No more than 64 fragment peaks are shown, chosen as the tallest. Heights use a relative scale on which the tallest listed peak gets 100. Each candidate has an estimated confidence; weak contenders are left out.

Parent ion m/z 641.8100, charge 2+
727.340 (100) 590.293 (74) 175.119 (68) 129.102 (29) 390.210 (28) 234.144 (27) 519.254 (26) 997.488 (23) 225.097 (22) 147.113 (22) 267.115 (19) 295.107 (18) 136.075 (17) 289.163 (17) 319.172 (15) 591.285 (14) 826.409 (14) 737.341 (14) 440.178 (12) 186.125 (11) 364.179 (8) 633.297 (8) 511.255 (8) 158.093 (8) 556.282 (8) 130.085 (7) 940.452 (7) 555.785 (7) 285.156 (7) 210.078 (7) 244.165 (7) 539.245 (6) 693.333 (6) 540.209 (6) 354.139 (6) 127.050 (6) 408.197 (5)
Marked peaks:
mz,ion
175.119,y1 +R
319.172,y3 +SG
390.210,y4 +A
519.254,y5 +E
590.293,y6 +A
727.340,y7 +H
364.179,y7^2
826.409,y8 +V
940.452,y9 +N
997.488,y10 +G
555.785,y11^2 +L
556.282,b6
693.333,b7 +H
158.093,y1-NH3
440.178,b5-NH3
539.245,b6-NH3
633.297,precursor-NH3^2
285.156,LGN internal
408.197,GNVH internal
Assignment: GDLGNVHAEASGR
Match confidence: 99%
Formula: C51H83N19O20 | Precursor mass error: -0.6 ppm | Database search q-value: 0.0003 | Taxon: Rattus norvegicus | Observed mass: 1281.605 Da

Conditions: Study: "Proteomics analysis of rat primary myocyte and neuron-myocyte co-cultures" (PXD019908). Biological source: Rattus norvegicus. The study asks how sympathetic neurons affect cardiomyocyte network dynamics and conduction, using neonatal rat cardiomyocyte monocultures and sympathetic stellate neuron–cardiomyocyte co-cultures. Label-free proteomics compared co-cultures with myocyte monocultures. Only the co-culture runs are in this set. Experimental condition: material: neonatal cardiomyocyte and sympathetic neuron co-culture cells; treatment: co-culture with sympathetic stellate neurons. Proteins were subjected to digestion with trypsin. Note that the instrument was Q Exactive.